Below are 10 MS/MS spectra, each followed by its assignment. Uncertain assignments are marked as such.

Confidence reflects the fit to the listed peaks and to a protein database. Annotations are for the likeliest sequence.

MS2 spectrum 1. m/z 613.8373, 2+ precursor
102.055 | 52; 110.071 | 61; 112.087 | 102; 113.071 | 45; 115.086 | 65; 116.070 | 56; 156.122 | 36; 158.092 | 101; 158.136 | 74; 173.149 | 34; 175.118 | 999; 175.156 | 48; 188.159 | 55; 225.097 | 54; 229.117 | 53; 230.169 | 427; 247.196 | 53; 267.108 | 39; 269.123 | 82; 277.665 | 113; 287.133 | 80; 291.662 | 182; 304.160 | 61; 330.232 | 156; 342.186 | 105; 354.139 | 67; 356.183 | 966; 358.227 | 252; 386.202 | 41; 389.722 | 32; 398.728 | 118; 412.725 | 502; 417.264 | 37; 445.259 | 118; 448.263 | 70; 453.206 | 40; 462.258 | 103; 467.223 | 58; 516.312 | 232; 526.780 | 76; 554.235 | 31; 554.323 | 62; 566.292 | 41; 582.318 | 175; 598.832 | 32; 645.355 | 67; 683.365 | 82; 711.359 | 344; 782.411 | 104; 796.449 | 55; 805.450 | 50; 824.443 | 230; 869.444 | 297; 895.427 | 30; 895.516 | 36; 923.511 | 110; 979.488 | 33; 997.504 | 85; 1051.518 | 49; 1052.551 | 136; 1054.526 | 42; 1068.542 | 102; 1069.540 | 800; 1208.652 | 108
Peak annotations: 175.12 is y1 +R; 304.16 is y2 +E; 516.31 is y4 +LV; 645.36 is y5 +E; 782.41 is y6 +H; 869.44 is y7 +S; 358.23 is b1 +(tmt)-Q; 445.26 is b2 +S; 582.32 is b3 +H; 711.36 is b4 +E; 356.18 is b4 2+; 824.44 is b5 +L; 412.73 is b5 2+; 923.51 is b6 +V; 462.26 is b6 2+; 1052.55 is b7 +E; 526.78 is b7 2+; 158.09 is y1-NH3; 287.13 is y2-NH3; 386.20 is y3-NH3; 330.23 is a1; 417.26 is a2; 554.32 is a3; 683.37 is a4; 796.45 is a5; 895.52 is a6; 225.10 is int. SH; 229.12 is int. VE; 267.11 is int. HE; 354.14 is int. SHE; 467.22 is int. SHEL; 102.06 is Imm-E; 110.07 is Imm-H; 112.09 is Imm-R-NH3; 230.17 is cleaved tag
Interpretation: (tmt)-QSHELVER (0.99)
Precursor error: -1.4 ppm
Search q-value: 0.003
Protein: FERM domain-containing protein (NEMVEDRAFT_v1g21807, A7SJJ3)
Location: 133-140
Precursor neutral mass: 1225.660 Da

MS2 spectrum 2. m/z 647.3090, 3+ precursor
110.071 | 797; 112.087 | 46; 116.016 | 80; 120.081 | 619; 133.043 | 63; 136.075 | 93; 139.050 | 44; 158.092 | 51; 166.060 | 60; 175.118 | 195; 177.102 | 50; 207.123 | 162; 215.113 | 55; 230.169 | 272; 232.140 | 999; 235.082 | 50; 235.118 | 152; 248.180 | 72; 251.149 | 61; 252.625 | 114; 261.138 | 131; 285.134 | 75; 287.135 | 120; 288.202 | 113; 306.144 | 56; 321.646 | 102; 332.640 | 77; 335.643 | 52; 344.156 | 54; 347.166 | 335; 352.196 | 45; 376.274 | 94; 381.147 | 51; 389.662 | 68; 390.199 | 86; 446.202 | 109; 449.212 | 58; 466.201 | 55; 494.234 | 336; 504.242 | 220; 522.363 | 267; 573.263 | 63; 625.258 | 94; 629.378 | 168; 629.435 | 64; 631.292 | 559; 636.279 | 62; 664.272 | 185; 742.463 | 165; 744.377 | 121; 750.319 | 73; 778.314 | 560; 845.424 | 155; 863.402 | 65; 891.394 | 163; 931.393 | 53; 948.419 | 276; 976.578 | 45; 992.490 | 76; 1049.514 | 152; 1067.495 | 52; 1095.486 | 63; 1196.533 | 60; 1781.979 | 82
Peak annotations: 175.12 is y1 +R; 232.14 is y2 +G; 347.17 is y3 +N(deam); 494.23 is y4 +F; 631.29 is y5 +H; 744.38 is y6 +L; 845.42 is y7 +T; 992.49 is y8 +F; 1049.51 is y9 +G; 390.20 is b1 +(tmt)-C(cam); 504.24 is b2 +N; 664.27 is b3 +C(cam); 778.31 is b4 +N; 891.39 is b5 +L; 948.42 is b6 +G; 1095.49 is b7 +F; 1196.53 is b8 +T; 158.09 is y1-NH3; 215.11 is y2-NH3; 931.39 is b6-NH3; 636.28 is a3; 750.32 is a4; 863.40 is a5; 1067.50 is a7; 251.15 is int. LH; 285.13 is int. HF; 306.14 is int. GFT; 352.20 is int. TLH; 110.07 is Imm-H; 112.09 is Imm-R-NH3; 120.08 is Imm-F; 133.04 is Imm-C(cam); 230.17 is cleaved tag
Interpretation: (tmt)-C(cam)NC(cam)NLGFTLHFN(deam)GR (0.99)
Precursor error: +1.0 ppm
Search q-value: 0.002
Protein: EGF-like domain-containing protein (NEMVEDRAFT_v1g37963, A7RQZ7)
Location: 100-113
Precursor neutral mass: 1938.905 Da

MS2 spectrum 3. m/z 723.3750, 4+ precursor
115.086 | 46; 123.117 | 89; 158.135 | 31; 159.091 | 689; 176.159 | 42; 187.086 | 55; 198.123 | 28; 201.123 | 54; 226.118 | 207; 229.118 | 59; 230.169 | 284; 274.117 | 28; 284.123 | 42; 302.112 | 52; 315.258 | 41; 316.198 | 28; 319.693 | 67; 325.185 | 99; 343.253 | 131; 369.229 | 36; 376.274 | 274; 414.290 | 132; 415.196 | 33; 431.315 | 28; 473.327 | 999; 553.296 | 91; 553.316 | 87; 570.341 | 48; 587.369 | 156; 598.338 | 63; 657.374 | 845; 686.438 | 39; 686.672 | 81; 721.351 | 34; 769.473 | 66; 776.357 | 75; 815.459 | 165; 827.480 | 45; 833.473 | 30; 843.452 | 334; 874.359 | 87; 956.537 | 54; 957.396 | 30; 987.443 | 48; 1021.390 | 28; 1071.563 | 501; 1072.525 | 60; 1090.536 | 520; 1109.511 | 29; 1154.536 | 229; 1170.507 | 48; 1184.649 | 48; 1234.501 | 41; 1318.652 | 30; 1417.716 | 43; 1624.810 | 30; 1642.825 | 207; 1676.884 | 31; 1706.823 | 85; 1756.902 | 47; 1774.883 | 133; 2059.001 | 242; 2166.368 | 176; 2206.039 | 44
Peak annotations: none
Interpretation: unknown
Precursor neutral mass: 2889.471 Da

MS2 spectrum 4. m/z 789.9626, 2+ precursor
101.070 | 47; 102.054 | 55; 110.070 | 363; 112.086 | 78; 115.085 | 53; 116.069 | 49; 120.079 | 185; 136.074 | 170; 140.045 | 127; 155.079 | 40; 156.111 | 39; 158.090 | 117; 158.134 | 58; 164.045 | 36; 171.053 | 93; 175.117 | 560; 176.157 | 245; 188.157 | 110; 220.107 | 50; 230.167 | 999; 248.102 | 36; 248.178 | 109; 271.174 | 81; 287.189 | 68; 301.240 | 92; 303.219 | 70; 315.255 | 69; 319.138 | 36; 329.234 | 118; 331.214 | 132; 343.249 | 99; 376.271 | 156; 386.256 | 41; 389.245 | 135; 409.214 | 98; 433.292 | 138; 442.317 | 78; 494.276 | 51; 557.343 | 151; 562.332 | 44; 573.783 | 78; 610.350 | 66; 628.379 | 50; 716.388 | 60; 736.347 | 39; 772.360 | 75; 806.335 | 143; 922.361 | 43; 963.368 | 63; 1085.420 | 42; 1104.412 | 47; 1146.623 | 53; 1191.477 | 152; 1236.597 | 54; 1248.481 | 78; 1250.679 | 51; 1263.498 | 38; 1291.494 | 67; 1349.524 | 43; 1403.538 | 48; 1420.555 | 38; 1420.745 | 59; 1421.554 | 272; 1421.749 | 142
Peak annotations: 376.27 is y1 +K(tmt); 433.29 is y2 +G; 562.33 is y3 +E; 329.23 is b1 +(tmt)-V; 442.32 is b2 +L; 557.34 is b3 +D; 628.38 is b4 +A; 301.24 is a1; 102.05 is Imm-E; 120.08 is Imm-F; 230.17 is cleaved tag
Interpretation: (tmt)-VLDAIQ(deam)FEGK(tmt) (0.75) or (tmt)-VLDAIQFEGK(tmt) picked at isotope +1 (0.10)
A deamidated peptide is hard to tell from a heavier isotope of the unmodified one.
Protein: Protein ref(2)P (NEMVEDRAFT_v1g239529, A7RN64)
Location: 418-427
Precursor neutral mass: 1577.911 Da

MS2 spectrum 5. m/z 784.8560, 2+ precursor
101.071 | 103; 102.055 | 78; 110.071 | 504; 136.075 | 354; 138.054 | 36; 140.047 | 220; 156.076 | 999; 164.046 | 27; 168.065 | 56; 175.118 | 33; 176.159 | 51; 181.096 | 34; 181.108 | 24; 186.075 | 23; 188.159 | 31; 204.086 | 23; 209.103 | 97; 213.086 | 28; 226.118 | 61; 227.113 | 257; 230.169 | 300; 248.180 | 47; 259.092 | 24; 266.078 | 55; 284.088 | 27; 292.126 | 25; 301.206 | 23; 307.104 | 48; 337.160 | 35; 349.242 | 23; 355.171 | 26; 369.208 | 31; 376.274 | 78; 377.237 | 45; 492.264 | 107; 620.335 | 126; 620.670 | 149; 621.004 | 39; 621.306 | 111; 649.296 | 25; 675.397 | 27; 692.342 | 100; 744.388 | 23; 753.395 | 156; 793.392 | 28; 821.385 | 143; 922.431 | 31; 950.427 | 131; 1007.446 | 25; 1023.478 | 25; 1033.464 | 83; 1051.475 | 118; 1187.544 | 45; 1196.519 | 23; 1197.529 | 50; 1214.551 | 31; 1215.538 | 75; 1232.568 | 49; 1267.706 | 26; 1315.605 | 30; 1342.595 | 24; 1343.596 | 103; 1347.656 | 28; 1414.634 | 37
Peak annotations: 156.08 is y1 +H; 227.11 is y2 +A; 355.17 is y3 +Q; 377.24 is b1 +(tmt)-F; 492.26 is b2 +D; 621.31 is b3 +E; 692.34 is b4 +A; 821.39 is b5 +E; 950.43 is b6 +E; 1051.48 is b7 +T; 1342.60 is b9 +YQ; 209.10 is y2-H2O; 337.16 is y3-H2O; 1033.46 is b7-H2O; 1196.52 is b8-H2O; 349.24 is a1; 793.39 is a5; 922.43 is a6; 1023.48 is a7; 259.09 is int. EE; 292.13 is int. YQ; 101.07 is Imm-Q; 102.06 is Imm-E; 110.07 is Imm-H; 136.08 is Imm-Y; 230.17 is cleaved tag
Interpretation: (tmt)-FDEAEETYQAH (0.99)
Precursor error: -1.2 ppm
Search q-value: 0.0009
Protein: Elongation factor 1-delta (NEMVEDRAFT_v1g219557, A7SYL3)
Location: 12-22
Precursor neutral mass: 1567.697 Da

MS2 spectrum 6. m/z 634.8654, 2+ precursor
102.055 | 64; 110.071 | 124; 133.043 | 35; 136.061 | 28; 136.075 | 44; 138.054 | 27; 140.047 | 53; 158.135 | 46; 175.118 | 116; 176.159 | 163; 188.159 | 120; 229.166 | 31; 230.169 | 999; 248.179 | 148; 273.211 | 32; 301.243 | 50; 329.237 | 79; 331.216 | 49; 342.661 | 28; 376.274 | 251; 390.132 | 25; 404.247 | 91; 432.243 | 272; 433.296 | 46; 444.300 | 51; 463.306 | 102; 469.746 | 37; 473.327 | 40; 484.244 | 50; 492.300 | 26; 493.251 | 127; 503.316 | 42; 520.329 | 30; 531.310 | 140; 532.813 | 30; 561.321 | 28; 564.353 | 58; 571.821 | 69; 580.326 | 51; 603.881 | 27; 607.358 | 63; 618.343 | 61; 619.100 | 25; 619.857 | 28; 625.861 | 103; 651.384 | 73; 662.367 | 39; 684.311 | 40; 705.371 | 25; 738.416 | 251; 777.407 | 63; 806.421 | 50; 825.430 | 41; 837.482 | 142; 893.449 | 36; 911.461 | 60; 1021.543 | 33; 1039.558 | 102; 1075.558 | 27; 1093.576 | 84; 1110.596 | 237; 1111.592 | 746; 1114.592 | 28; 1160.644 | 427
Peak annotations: 376.27 is y1 +K(tmt); 463.31 is y2 +S; 564.35 is y3 +T; 651.38 is y4 +S; 738.42 is y5 +S; 837.48 is y6 +V; 432.24 is b1 +(tmt)-W(ox); 531.31 is b2 +V; 618.34 is b3 +S; 705.37 is b4 +S; 806.42 is b5 +T; 893.45 is b6 +S; 404.25 is a1; 503.32 is a2; 625.86 is precursor-H2O 2+; 230.17 is cleaved tag
Interpretation: (tmt)-W(ox)VSSTSK(tmt) (0.90)
Precursor error: -1.2 ppm
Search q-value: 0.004
Protein: Calreticulin (NEMVEDRAFT_v1g61368, A7RK57)
Location: 6-12
Precursor neutral mass: 1267.716 Da

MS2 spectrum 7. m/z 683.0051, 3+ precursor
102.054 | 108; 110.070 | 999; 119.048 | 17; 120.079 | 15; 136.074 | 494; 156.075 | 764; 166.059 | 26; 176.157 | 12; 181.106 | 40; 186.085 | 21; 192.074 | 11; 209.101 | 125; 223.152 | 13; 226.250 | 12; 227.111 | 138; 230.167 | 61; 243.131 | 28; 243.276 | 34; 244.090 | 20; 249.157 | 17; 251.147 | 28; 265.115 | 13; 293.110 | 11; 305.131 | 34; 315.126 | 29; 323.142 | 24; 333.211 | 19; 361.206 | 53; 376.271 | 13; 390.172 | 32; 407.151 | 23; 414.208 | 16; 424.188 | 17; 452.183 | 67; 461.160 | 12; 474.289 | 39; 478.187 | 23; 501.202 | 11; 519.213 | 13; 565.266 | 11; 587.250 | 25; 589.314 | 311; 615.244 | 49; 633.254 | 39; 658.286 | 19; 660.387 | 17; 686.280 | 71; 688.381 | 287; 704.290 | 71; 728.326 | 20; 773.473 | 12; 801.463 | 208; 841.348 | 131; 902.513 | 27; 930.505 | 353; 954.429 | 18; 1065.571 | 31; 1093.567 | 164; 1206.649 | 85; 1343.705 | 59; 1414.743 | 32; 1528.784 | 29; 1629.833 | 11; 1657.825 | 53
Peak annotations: 156.08 is y1 +H; 227.11 is y2 +A; 390.17 is y3 +Y; 519.21 is y4 +E; 633.25 is y5 +N; 704.29 is y6 +A; 841.35 is y7 +H; 954.43 is y8 +I; 361.21 is b1 +(tmt)-M; 474.29 is b2 +L; 589.31 is b3 +D; 688.38 is b4 +V; 801.46 is b5 +L; 930.51 is b6 +E; 1093.57 is b7 +Y; 1206.65 is b8 +I; 1343.71 is b9 +H; 1414.74 is b10 +A; 1528.78 is b11 +N; 1657.83 is b12 +E; 209.10 is y2-H2O; 501.20 is y4-H2O; 615.24 is y5-H2O; 686.28 is y6-H2O; 333.21 is a1; 660.39 is a4; 773.47 is a5; 902.51 is a6; 1065.57 is a7; 1629.83 is a12; 186.09 is int. AN; 223.15 is int. IH-CO; 243.13 is int. LE; 244.09 is int. NE; 251.15 is int. IH; 265.12 is int. EY-CO; 293.11 is int. EY; 315.13 is int. ANE; 323.14 is int. HAN; 407.15 is int. NEY; 414.21 is int. YIH; 452.18 is int. HANE; 478.19 is int. ANEY; 102.05 is Imm-E; 110.07 is Imm-H; 136.07 is Imm-Y; 230.17 is cleaved tag
Interpretation: (tmt)-MLDVLEYIHANEYAH (0.99)
Precursor error: -7.3 ppm
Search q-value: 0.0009
Protein: non-specific serine/threonine protein kinase (NEMVEDRAFT_v1g12051, A7SXP0)
Location: 156-170
Precursor neutral mass: 2045.993 Da

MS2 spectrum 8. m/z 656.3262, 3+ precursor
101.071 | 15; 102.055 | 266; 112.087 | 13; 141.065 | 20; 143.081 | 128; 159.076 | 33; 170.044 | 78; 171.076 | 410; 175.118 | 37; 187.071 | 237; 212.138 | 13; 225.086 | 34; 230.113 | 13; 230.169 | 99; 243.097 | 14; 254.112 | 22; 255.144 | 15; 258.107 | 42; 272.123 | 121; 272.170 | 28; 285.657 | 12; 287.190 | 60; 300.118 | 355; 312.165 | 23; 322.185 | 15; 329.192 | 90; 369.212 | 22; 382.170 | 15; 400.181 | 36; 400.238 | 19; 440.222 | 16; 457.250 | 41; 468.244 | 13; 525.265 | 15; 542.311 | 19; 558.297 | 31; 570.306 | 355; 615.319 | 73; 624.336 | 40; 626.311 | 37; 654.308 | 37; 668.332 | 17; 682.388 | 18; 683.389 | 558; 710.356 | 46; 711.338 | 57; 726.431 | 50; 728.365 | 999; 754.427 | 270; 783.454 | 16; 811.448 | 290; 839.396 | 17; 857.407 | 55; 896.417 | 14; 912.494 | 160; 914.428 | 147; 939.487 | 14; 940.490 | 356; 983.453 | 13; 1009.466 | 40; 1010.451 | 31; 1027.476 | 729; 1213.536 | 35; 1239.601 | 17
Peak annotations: 175.12 is y1 +R; 272.17 is y2 +P; 329.19 is y3 +G; 457.25 is y4 +Q; 558.30 is y5 +T; 615.32 is y6 +G; 728.37 is y7 +P(ox); 857.41 is y8 +E; 914.43 is y9 +G; 1027.48 is y10 +P(ox); 1213.54 is y12 +GE; 287.19 is b1 +(tmt)-G; 400.24 is b2 +P(ox); 570.31 is b4 +P(ox)G; 683.39 is b5 +L; 754.43 is b6 +A; 811.45 is b7 +G; 940.49 is b8 +E; 1239.60 is b11 +P(ox)GE; 255.14 is y2-NH3; 312.17 is y3-NH3; 440.22 is y4-NH3; 710.36 is y7-H2O; 711.34 is y7-NH3; 839.40 is y8-H2O; 896.42 is y9-H2O; 1009.47 is y10-H2O; 1010.45 is y10-NH3; 542.31 is a4; 726.43 is a6; 783.45 is a7; 912.49 is a8; 141.07 is int. GT-H2O; 143.08 is int. P(ox)G-CO; 159.08 is int. GT; 171.08 is int. P(ox)G; 187.07 is int. GE; 225.09 is int. EP(ox)-H2O; 230.11 is int. TQ; 243.10 is int. EP(ox); 254.11 is int. P(ox)GT-H2O; 258.11 is int. AGE; 272.12 is int. P(ox)GT; 300.12 is int. GEP(ox); 400.18 is int. P(ox)GTQ; 468.24 is int. P(ox)P(ox)GLA; 525.27 is int. P(ox)P(ox)GLAG; 101.07 is Imm-Q; 102.06 is Imm-E; 112.09 is Imm-R-NH3; 230.17 is cleaved tag
Interpretation: (tmt)-GP(ox)P(ox)GLAGEP(ox)GEP(ox)GTQGPR (0.75)
Precursor neutral mass: 1965.957 Da

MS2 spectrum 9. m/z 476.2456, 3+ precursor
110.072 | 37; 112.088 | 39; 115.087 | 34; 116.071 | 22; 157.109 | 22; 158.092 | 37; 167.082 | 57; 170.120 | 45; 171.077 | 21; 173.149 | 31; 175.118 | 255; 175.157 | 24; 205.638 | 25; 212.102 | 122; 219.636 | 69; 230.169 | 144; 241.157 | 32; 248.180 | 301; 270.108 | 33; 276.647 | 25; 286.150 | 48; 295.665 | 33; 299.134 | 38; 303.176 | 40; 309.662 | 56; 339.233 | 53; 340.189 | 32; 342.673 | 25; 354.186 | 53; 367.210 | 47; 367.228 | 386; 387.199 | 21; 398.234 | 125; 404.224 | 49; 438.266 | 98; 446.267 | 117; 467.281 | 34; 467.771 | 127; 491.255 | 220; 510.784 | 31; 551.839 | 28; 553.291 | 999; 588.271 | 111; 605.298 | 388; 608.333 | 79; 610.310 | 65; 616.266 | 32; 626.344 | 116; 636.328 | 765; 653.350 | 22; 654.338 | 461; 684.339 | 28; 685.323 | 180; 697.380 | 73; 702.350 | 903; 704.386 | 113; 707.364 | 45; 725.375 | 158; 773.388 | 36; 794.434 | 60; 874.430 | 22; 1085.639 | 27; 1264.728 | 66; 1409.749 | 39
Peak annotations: 175.12 is y1 +R; 303.18 is y2 +Q; 404.22 is y3 +T; 491.26 is y4 +S; 605.30 is y5 +N; 702.35 is y6 +P; 773.39 is y7 +A; 387.20 is y7 2+; 874.43 is y8 +T; 367.23 is b1 +(tmt)-H; 438.27 is b2 +A; 219.64 is b2 2+; 553.29 is b3 +D; 654.34 is b4 +T; 725.38 is b5 +A; 157.11 is y1-H2O; 158.09 is y1-NH3; 286.15 is y2-NH3; 588.27 is y5-NH3; 684.34 is y6-H2O; 685.32 is y6-NH3; 342.67 is y6-H2O 2+; 636.33 is b4-H2O; 707.36 is b5-H2O; 354.19 is b5-H2O 2+; 339.23 is a1; 626.34 is a4; 697.38 is a5; 212.10 is int. PN; 299.13 is int. PNS; 110.07 is Imm-H; 112.09 is Imm-R-NH3; 230.17 is cleaved tag
Interpretation: (tmt)-HADTAPNSTQR (0.99)
Precursor error: -1.0 ppm
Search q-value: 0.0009
Protein: Programmed cell death protein 4 (NEMVEDRAFT_v1g233387, A7SMV1)
Location: 259-269
Precursor neutral mass: 1425.715 Da

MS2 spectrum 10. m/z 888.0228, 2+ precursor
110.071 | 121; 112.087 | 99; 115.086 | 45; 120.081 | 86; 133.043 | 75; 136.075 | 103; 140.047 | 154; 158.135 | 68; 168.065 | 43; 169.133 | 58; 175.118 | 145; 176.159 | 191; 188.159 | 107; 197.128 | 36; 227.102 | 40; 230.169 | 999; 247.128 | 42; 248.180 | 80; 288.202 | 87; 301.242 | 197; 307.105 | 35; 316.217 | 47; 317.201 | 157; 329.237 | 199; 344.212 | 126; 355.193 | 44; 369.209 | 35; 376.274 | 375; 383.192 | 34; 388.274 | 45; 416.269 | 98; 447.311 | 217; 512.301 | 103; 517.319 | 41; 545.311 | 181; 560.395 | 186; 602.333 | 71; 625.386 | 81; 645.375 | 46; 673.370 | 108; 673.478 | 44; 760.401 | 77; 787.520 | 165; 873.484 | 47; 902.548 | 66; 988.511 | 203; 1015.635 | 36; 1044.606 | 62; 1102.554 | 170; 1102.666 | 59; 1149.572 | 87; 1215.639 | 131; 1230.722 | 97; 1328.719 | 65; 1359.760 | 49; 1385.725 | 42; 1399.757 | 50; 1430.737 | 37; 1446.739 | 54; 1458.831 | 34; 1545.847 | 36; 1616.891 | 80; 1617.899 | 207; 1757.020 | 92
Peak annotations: 376.27 is y1 +K(tmt); 447.31 is y2 +A; 560.40 is y3 +L; 673.48 is y4 +I; 787.52 is y5 +N; 902.55 is y6 +D; 1015.64 is y7 +L; 1102.67 is y8 +S; 1230.72 is y10 +GA; 1359.76 is y11 +Q(deam); 1458.83 is y12 +V; 317.20 is b1 +(tmt)-S; 416.27 is b2 +V; 545.31 is b3 +Q(deam); 602.33 is b4 +G; 673.37 is b5 +A; 760.40 is b6 +S; 873.48 is b7 +L; 988.51 is b8 +D; 1102.55 is b9 +N; 1215.64 is b10 +I; 1328.72 is b11 +L; 1399.76 is b12 +A; 388.27 is a2; 517.32 is a3; 645.38 is a5; 230.17 is cleaved tag
Interpretation: (tmt)-SVQ(deam)GASLDNILAK(tmt) (0.99)
Precursor error: +3.8 ppm
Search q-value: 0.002
Precursor neutral mass: 1774.031 Da

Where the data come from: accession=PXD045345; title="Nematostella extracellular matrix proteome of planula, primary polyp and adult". Organism of origin: Nematostella vectensis. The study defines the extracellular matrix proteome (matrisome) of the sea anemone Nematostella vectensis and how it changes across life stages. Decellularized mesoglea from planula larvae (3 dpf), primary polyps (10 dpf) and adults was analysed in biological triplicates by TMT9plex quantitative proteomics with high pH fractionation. Proteolysis: trypsin. The instrument in this experiment was Q Exactive.